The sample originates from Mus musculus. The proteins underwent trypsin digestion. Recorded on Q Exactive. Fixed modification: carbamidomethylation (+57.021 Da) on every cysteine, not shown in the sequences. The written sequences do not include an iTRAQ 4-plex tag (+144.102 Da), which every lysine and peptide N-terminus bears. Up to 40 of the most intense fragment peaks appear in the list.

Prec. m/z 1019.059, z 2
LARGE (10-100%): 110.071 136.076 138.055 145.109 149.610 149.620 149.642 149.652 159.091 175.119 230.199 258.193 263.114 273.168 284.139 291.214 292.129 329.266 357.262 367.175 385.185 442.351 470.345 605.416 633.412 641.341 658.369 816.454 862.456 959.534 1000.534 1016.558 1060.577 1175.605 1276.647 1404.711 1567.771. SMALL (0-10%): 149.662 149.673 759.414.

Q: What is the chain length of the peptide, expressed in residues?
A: The peptide is 16 residues long.

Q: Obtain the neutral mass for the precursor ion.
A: By the relation M = (m/z − 1.00728) × 2, M is 2036.103 Da.

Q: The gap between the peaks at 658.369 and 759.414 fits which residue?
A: The two peaks differ by 101.045; this matches threonine (T), residue mass 101.048.

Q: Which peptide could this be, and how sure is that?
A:
* IVLYQTDTSLTPWTVR (prob. 99%)

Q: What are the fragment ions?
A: 357.26 is b2, 258.19 is b1, 145.11 is intact tag, 470.35 is b3, 175.12 is y1, 1060.58 is y9, 658.37 is y5, 641.34 is y5-NH3, 230.20 is a1, 1567.77 is y13, 442.35 is a3, 1276.65 is y11, 136.08 is imm. Y, 385.19 is int. TPW, 633.41 is b4, 1404.71 is y12, 284.14 is int. PW, 1175.61 is y10, 292.13 is int. YQ, 367.18 is int. TPW-H2O, 159.09 is imm. W, 329.27 is a2, 605.42 is a4, 959.53 is y8, 759.41 is y6

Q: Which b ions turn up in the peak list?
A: b1, b2, b3 and b4.

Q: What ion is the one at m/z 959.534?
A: m/z 959.534 is assigned as y8, that is, the last 8 residues (SLTPWTVR), charge 1+.